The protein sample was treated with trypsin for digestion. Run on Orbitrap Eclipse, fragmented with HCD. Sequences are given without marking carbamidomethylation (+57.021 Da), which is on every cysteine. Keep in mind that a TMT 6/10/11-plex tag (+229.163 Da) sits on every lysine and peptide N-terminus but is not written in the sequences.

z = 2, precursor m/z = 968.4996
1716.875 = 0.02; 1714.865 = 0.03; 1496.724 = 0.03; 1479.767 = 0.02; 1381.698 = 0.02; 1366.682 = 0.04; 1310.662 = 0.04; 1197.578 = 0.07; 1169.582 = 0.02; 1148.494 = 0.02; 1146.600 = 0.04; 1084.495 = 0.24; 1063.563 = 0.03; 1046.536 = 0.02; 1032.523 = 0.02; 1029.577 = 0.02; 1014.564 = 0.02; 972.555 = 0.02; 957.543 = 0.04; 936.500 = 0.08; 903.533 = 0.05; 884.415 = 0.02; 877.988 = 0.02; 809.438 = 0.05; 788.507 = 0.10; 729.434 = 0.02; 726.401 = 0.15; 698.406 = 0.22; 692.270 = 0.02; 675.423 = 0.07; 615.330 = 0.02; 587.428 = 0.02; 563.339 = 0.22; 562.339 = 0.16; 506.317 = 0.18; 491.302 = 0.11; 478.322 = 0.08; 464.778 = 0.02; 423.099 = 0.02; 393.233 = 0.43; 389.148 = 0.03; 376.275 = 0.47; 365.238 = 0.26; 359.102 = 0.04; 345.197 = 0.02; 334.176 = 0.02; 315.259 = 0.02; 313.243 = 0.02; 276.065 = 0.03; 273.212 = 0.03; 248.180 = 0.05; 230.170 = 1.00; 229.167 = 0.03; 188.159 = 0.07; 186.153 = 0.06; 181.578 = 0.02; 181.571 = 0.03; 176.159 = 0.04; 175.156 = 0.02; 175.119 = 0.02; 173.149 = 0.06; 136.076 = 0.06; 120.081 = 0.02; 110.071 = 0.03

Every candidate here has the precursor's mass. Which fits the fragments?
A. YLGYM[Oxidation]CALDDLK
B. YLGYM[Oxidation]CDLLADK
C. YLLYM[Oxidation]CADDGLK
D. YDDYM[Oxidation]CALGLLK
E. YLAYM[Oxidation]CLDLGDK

B; YLGYM[Oxidation]CDLLADK. The counts of b and y ions that match are 7 for A, 12 for B, 3 for C, 2 for D and 4 for E.

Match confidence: 99%
Assignments: 136.076 imm(Y) | 230.170 intact tag | 276.065 int(CD) | 334.176 int(LGY) | 365.238 a1 | 376.275 y1 | 389.148 int(CDL) | 393.233 b1 | 423.099 int(M[Oxidation]CD) | 478.322 a2 | 491.302 y2 | 506.317 b2 | 562.339 y3 | 563.339 b3 | 675.423 y4 | 698.406 a4 | 726.401 b4 | 788.507 y5 | 809.438 b5-CH4SO | 903.533 y6 | 936.500 parent-CH4SO 2+ | 1046.536 y7-NH3 | 1063.563 y7 | 1084.495 b7-CH4SO | 1146.600 y8-CH4SO | 1148.494 b7 | 1197.578 b8-CH4SO | 1310.662 b9-CH4SO | 1366.682 y10-CH4SO | 1381.698 b10-CH4SO | 1479.767 y11-CH4SO | 1496.724 b11-CH4SO